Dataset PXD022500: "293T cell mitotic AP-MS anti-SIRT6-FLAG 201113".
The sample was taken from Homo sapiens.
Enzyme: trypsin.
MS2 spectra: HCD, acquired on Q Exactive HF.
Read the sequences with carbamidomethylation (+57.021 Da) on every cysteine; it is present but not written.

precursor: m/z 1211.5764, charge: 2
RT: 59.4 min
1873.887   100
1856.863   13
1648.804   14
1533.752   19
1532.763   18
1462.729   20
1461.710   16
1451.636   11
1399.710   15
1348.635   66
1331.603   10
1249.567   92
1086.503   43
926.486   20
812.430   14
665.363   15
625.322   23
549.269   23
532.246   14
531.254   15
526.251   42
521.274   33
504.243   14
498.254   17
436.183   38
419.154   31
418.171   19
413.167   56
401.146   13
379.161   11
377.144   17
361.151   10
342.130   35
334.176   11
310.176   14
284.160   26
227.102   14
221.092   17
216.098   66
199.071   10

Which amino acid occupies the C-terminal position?
That is lysine (K).

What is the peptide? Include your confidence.
- SQYGLPEDAIVYCNFNQLYK (prob. 99%)

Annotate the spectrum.
| m/z | ion |
|---|---|
| 1873.887 | y15 |
| 1249.567 | y9 |
| 1348.635 | y10 |
| 216.098 | b2 |
| 413.167 | int PEDA |
| 1086.503 | y8 |
| 526.251 | int PEDAI |
| 436.183 | b4 |
| 342.130 | int PED |
| 521.274 | a5 |
| 419.154 | b4-NH3 |
| 549.269 | b5 |
| 625.322 | int PEDAIV |
| 418.171 | b4-H2O |
| 1532.763 | y12 |
| 221.092 | int YG |
| 1461.710 | y11 |
| 531.254 | b5-H2O |
| 665.363 | y5 |
| 812.430 | y6 |
| 227.102 | int PE |
| 310.176 | y2 |
| 1856.863 | y15-NH3 |
| 379.161 | b3 |
| 334.176 | int YGL |
| 199.071 | b2-NH3 |
| 361.151 | b3-H2O |
| 1331.603 | y10-NH3 |

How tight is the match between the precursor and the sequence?
Theory gives m/z 1211.5728; the error is then +3.0 ppm.